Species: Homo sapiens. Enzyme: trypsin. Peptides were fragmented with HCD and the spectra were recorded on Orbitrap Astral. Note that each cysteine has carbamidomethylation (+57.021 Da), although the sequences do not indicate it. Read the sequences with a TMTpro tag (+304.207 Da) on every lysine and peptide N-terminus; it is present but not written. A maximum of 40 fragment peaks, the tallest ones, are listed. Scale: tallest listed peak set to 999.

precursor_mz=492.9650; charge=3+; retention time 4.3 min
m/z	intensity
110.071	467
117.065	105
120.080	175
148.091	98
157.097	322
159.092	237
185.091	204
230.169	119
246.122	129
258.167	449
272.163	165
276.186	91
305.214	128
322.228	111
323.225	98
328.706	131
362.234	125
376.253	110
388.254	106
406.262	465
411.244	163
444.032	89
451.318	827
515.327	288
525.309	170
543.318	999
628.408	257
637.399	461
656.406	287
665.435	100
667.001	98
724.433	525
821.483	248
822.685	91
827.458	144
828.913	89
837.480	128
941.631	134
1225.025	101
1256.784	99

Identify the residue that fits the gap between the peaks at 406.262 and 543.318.
The separation is 137.056, consistent with histidine (H) at residue mass 137.059.

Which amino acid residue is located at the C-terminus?
Lysine (K)

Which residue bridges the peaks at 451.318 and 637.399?
The match is tryptophan (W): gap 186.081, residue mass 186.079.

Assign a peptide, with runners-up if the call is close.
THLPSWK, probability 99%

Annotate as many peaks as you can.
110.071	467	imm(H)
117.065	105	?
120.080	175	?
148.091	98	?
157.097	322	internal-PS-CO
159.092	237	imm(W)
185.091	204	internal-PS
230.169	119	?
246.122	129	?
258.167	449	?
272.163	165	b(2)^2
276.186	91	?
305.214	128	whole tag
322.228	111	?
323.225	98	?
328.706	131	b(3)^2
362.234	125	?
376.253	110	?
388.254	106	?
406.262	465	b(1)
411.244	163	y(4)^2
444.032	89	?
451.318	827	y(1)
515.327	288	a(2)
525.309	170	b(2)-H2O
543.318	999	b(2)
628.408	257	a(3)
637.399	461	y(2)
656.406	287	b(3)
665.435	100	?
667.001	98	?
724.433	525	y(3)
821.483	248	y(4)
822.685	91	?
827.458	144	?
828.913	89	?
837.480	128	?
941.631	134	?
1225.025	101	?
1256.784	99	?

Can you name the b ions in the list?
b1, b2 and b3.

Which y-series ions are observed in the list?
y1, y2, y3 and y4.

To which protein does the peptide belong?
Zinc finger protein 22 (ZNF22, P17026), residues 206 to 212.

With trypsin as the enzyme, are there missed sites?
It has none.